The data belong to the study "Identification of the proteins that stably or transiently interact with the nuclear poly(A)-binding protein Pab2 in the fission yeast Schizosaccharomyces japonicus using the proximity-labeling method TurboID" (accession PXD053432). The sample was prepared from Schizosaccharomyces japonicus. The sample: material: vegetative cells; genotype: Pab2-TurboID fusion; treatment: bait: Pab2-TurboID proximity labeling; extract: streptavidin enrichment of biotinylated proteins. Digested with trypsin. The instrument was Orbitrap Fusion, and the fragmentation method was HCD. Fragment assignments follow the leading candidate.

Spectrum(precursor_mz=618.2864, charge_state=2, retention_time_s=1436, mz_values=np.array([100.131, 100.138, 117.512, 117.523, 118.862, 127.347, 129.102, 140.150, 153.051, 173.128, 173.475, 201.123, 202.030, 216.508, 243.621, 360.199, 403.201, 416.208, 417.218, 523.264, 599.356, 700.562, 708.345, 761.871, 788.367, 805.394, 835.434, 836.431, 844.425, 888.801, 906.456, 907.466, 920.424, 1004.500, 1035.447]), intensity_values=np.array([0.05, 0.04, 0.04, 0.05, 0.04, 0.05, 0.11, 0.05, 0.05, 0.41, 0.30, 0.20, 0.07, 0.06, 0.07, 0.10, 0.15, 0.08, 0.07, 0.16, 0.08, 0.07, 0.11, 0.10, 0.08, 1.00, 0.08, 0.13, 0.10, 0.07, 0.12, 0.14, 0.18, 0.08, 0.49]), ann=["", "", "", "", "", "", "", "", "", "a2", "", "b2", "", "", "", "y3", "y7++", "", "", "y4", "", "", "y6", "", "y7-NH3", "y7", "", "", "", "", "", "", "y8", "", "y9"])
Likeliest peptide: SLDDPNAYANR (99%)
Mass error: +0.3 ppm
Bond coverage: 6 of 10
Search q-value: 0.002
Protein match: Hsp90-like protein (hsp90, B6JYK3)
Protein positions: 654-664
Protein's organism: Schizosaccharomyces japonicus
Termini: one end was not made by the enzyme
Order not fixed by the main ion series: S1-L2, N6-A7, A9-R11